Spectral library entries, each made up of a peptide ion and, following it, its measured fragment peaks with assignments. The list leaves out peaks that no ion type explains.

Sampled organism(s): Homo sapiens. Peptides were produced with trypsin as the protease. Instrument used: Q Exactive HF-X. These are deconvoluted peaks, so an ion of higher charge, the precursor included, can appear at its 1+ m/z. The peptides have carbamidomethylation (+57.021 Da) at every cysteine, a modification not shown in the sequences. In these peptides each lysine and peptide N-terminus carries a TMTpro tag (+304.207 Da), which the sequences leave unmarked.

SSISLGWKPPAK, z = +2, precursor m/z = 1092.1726
305.215 <159> "tag ion";
392.247 <63> "b1";
451.321 <126> "y1";
479.280 <74> "b2";
522.358 <47> "y2";
564.369 <36> "a3";
592.364 <95> "b3";
619.412 <149> "y3";
661.385 <32> "b4-18";
679.396 <114> "b4";
698.454 <32> "y4-18";
716.464 <999> "y4";
764.486 <28> "a5";
774.470 <39> "b5-18";
792.480 <78> "b5";
849.502 <151> "b6";
1007.587 <100> "a7";
1035.582 <87> "b7";
1148.766 <85> "y5";
1391.869 <54> "y7";
1439.892 <104> "a8";
1467.885 <327> "b8";
1591.982 <31> "y9"
Confidence: 99%

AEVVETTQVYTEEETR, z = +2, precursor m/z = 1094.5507
175.119 <242> "y1";
276.167 <410> "y2";
305.214 <115> "tag ion";
348.256 <162> "a1";
376.252 <381> "b1";
405.210 <126> "y3";
477.300 <103> "a2";
505.295 <627> "b2";
534.252 <228> "y4";
576.369 <133> "a3";
604.364 <475> "b3";
703.432 <330> "b4";
764.342 <135> "y6";
832.475 <279> "b5";
927.406 <83> "y7";
933.523 <110> "b6";
1016.559 <121> "b7-18";
1026.474 <136> "y8";
1154.534 <109> "y9";
1162.629 <76> "b8";
1255.581 <161> "y10";
1261.697 <137> "b9";
1356.628 <374> "y11";
1485.671 <349> "y12";
1584.740 <379> "y13";
1683.809 <254> "y14";
2188.095 <999> "precursor"
Confidence: 99%

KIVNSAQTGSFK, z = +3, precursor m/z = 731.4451
305.214 <502> "tag ion";
451.321 <999> "y1";
575.876 <311> "b5^2+";
598.390 <416> "y2";
675.431 <215> "b7^2+";
675.926 <257> "b7^2+ iso1";
685.422 <341> "y3";
737.517 <640> "b1";
742.443 <652> "y4";
822.607 <260> "a2";
843.492 <726> "y5";
850.602 <555> "b2";
949.670 <523> "b3";
954.523 <188> "y6-17";
971.550 <255> "y6";
1063.714 <574> "b4";
1129.616 <166> "y8";
1193.789 <241> "a6";
1221.783 <622> "b6";
1450.891 <183> "b8";
2192.329 <475> "precursor"
Confidence: 99%

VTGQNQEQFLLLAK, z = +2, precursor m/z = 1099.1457
305.214 <528> "tag ion";
376.288 <357> "a1";
404.283 <920> "b1";
451.320 <999> "y1";
505.331 <297> "b2";
522.358 <824> "y2";
562.353 <158> "b3";
635.443 <680> "y3";
690.411 <411> "b4";
748.526 <516> "y4";
804.455 <296> "b5";
861.610 <267> "y5";
932.513 <373> "b6";
1008.677 <196> "y6";
1189.614 <531> "b8";
1308.685 <138> "a9";
1336.682 <768> "b9";
1449.768 <497> "b10";
1562.852 <318> "b11"
Confidence: 99%

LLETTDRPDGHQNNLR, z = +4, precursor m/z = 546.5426
110.072 <999> "imm H";
112.087 <90> "imm R-17";
158.093 <110> "y1-17";
175.119 <471> "y1";
195.088 <137> "int GH";
288.203 <121> "y2";
305.214 <261> "tag ion";
369.188 <92> "int DRP";
390.304 <250> "a1";
402.246 <135> "y3";
418.299 <915> "b1";
499.263 <106> "y4-17";
516.290 <440> "y4";
531.384 <373> "b2";
627.321 <274> "y5-17";
644.348 <579> "y5";
660.427 <197> "b3";
781.406 <97> "y6";
821.402 <108> "y7-17";
838.429 <470> "y7";
1050.509 <301> "y9";
1189.583 <91> "y10-17";
1206.609 <200> "y10";
1345.730 <492> "b9";
1402.752 <338> "b10";
1422.687 <114> "y12";
1511.816 <174> "a11";
1523.731 <270> "y13";
1539.810 <108> "b11";
1652.776 <173> "y14";
1765.859 <247> "y15"
Confidence: 99%